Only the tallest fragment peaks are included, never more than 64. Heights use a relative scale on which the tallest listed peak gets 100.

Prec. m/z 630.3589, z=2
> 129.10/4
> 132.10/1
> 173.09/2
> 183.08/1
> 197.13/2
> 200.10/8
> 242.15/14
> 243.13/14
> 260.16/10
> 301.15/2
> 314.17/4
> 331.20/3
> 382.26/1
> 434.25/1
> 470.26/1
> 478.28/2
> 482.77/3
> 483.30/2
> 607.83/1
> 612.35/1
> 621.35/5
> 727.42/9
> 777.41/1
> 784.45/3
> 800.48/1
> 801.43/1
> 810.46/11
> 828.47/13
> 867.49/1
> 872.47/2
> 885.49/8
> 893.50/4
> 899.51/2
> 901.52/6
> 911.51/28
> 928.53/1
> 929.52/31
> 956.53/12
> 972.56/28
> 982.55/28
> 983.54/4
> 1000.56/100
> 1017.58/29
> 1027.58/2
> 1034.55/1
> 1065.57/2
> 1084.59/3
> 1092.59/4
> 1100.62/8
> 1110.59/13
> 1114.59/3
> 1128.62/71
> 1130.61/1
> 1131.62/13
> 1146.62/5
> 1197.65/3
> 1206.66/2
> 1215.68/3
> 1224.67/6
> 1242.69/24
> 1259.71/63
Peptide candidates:
* KPRTPFTTAQL: firm
PTMs: none
Formula: C57H94N16O16
Mass error: -0.1 ppm
Explained intensity: 79%
Bonds covered: 9 of 10
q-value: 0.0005
Protein: Homeobox protein MSX-1 (MSX1, P28360)
Position in protein: 174-184
Residues the ladder does not order: P5-F6
Fragment ions:
y1+	132.10
int(TA)	173.09
int(AQ)	200.10
y2-H2O+	242.15
y2-NH3+	243.13
y2+	260.16
int(TAQ)	301.15
y3-NH3+	314.17
y3+	331.20
b3+	382.26
b4+	483.30
p-H2O++	621.35
b6+	727.42
y7+	777.41
a7+	800.48
b7-H2O+	810.46
b7+	828.47
a8+	901.52
b8-H2O+	911.51
b8+	929.52
a9+	972.56
b9-H2O+	982.55
b9-NH3+	983.54
b9+	1000.56
y9+	1034.55
a10+	1100.62
b10-H2O+	1110.59
y10-NH3+	1114.59
b10+	1128.62
y10+	1131.62
p+	1259.71

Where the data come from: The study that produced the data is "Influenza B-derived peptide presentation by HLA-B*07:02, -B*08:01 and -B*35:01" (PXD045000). Derived from Homo sapiens. Experimental condition: strain: C1R.B*07:02; material: B-lymphoblastoid cells; genotype: transfected with HLA-B*07:02; treatment: uninfected; extract: HLA class I peptides immunopurified with W6/32 antibody; fraction: pool 7. No protease was added before measurement. Mass spectrometer: Q Exactive.